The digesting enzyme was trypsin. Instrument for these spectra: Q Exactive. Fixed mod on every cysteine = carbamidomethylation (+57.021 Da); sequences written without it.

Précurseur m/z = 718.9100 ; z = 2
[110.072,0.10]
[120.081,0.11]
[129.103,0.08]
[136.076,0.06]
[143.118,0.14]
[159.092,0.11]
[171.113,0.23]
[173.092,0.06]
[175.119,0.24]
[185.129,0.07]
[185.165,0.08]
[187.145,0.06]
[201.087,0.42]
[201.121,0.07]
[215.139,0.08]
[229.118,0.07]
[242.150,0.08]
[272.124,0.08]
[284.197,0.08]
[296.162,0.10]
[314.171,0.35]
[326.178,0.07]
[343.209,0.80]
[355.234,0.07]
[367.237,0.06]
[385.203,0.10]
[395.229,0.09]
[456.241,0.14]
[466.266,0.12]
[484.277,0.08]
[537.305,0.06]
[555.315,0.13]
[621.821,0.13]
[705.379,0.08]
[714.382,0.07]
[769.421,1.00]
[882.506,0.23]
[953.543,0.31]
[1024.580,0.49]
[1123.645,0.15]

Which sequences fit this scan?
EALVAALPTLDPAR (confidence 0.99)

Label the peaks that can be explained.
143.118: internal-VA-CO
171.113: internal-VA
173.092: a2
175.119: y1
185.129: internal-AL
187.145: internal-TL-CO
201.087: b2
215.139: internal-TL
229.118: internal-LD
242.150: internal-VAA
284.197: internal-ALV
296.162: b3-H2O
314.171: b3
343.209: y3
355.234: internal-ALVA
395.229: b4-H2O
466.266: b5-H2O
484.277: b5
537.305: b6-H2O
555.315: b6
769.421: y7
882.506: y8
953.543: y9
1024.580: y10
1123.645: y11

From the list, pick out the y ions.
y1, y3, y7, y8, y9, y10 and y11.